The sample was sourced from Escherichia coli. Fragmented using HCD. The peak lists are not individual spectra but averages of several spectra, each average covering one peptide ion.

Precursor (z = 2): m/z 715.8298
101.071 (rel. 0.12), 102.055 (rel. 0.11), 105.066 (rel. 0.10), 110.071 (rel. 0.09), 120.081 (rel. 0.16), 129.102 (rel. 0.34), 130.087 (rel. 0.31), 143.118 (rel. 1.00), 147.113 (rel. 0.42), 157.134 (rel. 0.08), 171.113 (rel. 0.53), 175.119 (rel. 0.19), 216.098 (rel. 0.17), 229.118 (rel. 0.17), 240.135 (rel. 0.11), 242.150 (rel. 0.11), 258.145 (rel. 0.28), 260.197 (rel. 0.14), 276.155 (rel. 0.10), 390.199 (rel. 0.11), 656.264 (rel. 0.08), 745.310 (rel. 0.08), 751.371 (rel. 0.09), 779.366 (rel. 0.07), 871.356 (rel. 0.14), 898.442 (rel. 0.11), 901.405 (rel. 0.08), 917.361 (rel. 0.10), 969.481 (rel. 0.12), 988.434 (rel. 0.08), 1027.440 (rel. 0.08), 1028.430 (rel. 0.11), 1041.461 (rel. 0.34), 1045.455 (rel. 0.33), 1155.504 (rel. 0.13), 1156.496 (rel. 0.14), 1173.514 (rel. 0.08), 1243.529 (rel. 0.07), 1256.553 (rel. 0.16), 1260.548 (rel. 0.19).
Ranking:
- GLSQGSGVAFDNEK plus a sodium ion in place of a proton (+21.982 Da), site not determined (almost certain, 99%)
Source protein: Maltoporin (lamB, P02943) | Protein positions: 270-283 | Organism: Escherichia coli
Annotation: 101.07: imm(Q), 102.06: imm(E), 120.08: imm(F), 129.10: y1-H2O+, 130.09: y1-NH3+, 143.12: a2+, 147.11: y1+, 171.11: b2+, 216.10: internal SQ, 240.14: b3-H2O+, 258.15: b3+, 276.16: y2+, 390.20: y3+, 656.26: y5-H2O+, 745.31: y6+, 901.41: y8+, 988.43: y9+, 1027.44: y10-H2O+, 1028.43: y10-NH3+, 1041.46: b11+, 1045.46: y10+, 1155.50: b12+, 1156.50: y11-NH3+, 1173.51: y11+, 1243.53: y12-NH3+, 1260.55: y12+